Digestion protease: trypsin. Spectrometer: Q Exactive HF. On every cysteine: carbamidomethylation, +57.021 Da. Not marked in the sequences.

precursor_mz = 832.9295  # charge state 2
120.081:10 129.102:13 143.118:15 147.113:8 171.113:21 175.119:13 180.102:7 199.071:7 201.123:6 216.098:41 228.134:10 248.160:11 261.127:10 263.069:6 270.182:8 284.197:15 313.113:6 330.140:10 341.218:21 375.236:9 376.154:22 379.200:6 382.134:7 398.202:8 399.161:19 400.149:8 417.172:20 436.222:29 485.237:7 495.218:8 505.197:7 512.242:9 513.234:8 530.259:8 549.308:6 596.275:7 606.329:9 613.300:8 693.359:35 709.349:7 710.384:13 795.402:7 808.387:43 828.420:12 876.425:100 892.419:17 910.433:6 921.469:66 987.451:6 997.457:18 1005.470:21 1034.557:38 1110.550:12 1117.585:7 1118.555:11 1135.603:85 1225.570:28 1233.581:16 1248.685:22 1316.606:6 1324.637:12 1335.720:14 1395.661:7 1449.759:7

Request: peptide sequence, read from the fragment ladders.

Precursor (2+) at m/z 832.9295: neutral mass 1663.844 Da.

y series, read from the C-terminus, beginning at water plus a proton (19.018):
y1 147.113: +128.095 = K
y2 248.160: +101.047 = T
y3 379.200: +131.040 = M
y4 436.222: +57.022 = G
y5 549.308: +113.086 = L/I
y6 606.329: +57.021 = G
y7 693.359: +87.030 = S
y8 808.387: +115.028 = D
y9 921.469: +113.082 = L/I
y10 1034.557: +113.088 = L/I
y11 1135.603: +101.046 = T
y12 1248.685: +113.082 = L/I
y13 1335.720: +87.035 = S
y14 1449.759: +114.039 = N
Step from the final y ion to the whole peptide (MH+): 215.09 = perhaps N + T, or Q + S (order unknown)

b ions, from the N-terminus, starting at a proton (1.007):
b2 216.098: +215.091 = perhaps N + T, or Q + S (order unknown)
b3 330.140: +114.042 = N
b4 417.172: +87.032 = S
b5 530.259: +113.087 = L/I

What the steps support is [gap 215.091]NSLTLLDSGLGMTK; they leave the rest open. Any L could be I.

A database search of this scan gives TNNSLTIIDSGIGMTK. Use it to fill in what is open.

Gap 215.091 -> TN (215.091)
Its calculated mass is 1663.845 Da, and the precursor gives 1663.844.

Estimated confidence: 0.99
Peak identities: 147.113 y1; 248.160 y2; 379.200 y3; 436.222 y4; 549.308 y5; 606.329 y6; 693.359 y7; 808.387 y8; 921.469 y9; 1034.557 y10; 1135.603 y11; 1248.685 y12; 1335.720 y13; 1449.759 y14; 216.098 b2; 330.140 b3; 417.172 b4; 530.259 b5; 129.102 y1-H2O; 1117.585 y11-H2O; 199.071 b2-NH3; 313.113 b3-NH3; 399.161 b4-H2O; 400.149 b4-NH3; 512.242 b5-H2O; 513.234 b5-NH3; 201.123 internal SL; 228.134 internal GIG
Probably co-isolated: AVLM[Oxidation]DLEPGTMDSLR, charge 2, m/z 832.40; its peaks: 171.113 b2; 175.119 y1; 284.197 b3; 375.236 y3; 876.425 y8; 1005.470 y9; 1118.555 y10; 1233.581 y11